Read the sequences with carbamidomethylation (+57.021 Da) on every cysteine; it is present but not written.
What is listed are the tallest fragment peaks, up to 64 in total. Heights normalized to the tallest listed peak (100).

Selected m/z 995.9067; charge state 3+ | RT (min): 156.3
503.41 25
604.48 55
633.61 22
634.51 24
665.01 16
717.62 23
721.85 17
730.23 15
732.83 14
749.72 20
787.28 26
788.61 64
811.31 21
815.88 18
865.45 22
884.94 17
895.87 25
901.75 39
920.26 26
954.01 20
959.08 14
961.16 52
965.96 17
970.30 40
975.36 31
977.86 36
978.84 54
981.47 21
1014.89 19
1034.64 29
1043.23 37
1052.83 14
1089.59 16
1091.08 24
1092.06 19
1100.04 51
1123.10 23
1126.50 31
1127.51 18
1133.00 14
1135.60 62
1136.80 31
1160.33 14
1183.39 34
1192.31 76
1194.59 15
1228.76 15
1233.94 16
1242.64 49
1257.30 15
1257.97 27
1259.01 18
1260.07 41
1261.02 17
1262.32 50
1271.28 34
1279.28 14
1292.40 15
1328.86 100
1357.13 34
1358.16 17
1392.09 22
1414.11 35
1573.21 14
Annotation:
503.41  y5
604.48  y6 +T
717.62  y7 +I
788.61  y8 +A
901.75  y9 +L
1014.89  y10 +I
1257.97  y12 +NE
1357.13  y13 +V
1414.11  y14 +G
1260.07  b12
1573.21  b15 +SLI
787.28  b15++
815.88  b16++ +G
865.45  b17++ +V
1043.23  b20++ +NEI
1100.04  b21++ +L
1135.60  b22++ +A
1242.64  b24++ +IT
721.85  b14-H2O++
977.86  b19-H2O++
1091.08  b21-H2O++
1126.50  b22-H2O++
1259.01  y12 isotope
1261.02  b12 isotope
1358.16  y13 isotope
Peptide: NLIGLQSHLLGLSLIGVNEILAITGDPSK
ID confidence: high, 90%
Mods: none
Formula: C134H229N35O41
Precursor error: +2.4 ppm
Backbone bonds with an ion: 10 of 28
Neutral mass: 2984.698 Da
Stretches of unproven order: N1-L12, S13-I15, N18-E19, G25-K29

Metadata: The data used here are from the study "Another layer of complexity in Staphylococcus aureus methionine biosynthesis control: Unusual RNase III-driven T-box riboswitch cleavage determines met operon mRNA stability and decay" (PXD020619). organism=Staphylococcus aureus subsp. aureus str. Newman. Sample conditions: strain: Newman; material: cells; medium: chemically defined medium without methionine; treatment: methionine addition after methionine deprivation; dose: 10 mM methionine; time: 60 min after methionine addition; method: Orbitrap Elite, label-free. The protease used was trypsin. Fragmentation used: CID. The fragment scans are low resolution (about ±0.5 m/z).